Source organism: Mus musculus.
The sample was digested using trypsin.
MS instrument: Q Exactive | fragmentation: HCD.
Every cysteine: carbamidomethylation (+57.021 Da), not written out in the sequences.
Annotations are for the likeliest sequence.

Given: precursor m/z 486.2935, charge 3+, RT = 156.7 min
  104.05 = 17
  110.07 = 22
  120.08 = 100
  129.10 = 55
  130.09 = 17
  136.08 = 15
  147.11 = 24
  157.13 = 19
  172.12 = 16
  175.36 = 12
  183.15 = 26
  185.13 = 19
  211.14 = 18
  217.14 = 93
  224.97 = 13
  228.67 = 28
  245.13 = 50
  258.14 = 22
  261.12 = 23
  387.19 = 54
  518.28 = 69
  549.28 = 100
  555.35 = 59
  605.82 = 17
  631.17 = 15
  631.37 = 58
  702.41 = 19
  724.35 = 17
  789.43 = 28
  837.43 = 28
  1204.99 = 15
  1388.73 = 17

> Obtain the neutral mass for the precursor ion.
From (m/z − 1.00728) × 3 we get 1455.859 Da.

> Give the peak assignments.
147.11  y1
518.28  y4
631.37  y5
702.41  y6
789.43  y7
555.35  b5
129.10  y1-H2O
130.09  y1-NH3
258.14  y2-H2O
387.19  y3-H2O

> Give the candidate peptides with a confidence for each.
KLALELSALIEEK (prob. 0.99)

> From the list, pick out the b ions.
b5.

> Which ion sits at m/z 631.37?
That's y5 at m/z 631.37, in other words the last 5 residues (LIEEK), charge 1+.

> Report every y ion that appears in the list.
y1, y4, y5, y6 and y7.